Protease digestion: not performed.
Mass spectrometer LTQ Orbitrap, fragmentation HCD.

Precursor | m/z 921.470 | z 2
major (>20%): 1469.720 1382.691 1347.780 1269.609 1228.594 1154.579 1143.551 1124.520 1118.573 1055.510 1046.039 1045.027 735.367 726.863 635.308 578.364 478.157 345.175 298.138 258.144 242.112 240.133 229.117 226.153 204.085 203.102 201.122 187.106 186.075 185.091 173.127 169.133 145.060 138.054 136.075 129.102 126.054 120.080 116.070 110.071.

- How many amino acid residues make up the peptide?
  The peptide has 17 residues.

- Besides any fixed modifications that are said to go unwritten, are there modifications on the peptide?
  Yes, it bears cyclisation to pyroglutamate on the N-terminus and oxidation on M7.

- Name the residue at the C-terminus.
  That is proline (P).

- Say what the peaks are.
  {"y1": 116.070, "y2": 203.102, "y3-H2O": 242.112, "b11": 1269.609, "b11++": 635.308, "b2": 240.133, "y2-H2O": 185.091, "internal-SLG": 258.144, "b12": 1382.691, "b10": 1154.579, "internal-SLGS": 345.175, "b9": 1055.510, "b5": 578.364, "b13": 1469.720, "internal-SM(+15.99)QD": 478.157, "b13++": 735.367}

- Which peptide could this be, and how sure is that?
  (-17.03)-QKPKISM(+15.99)QDVDLSLGSP, very high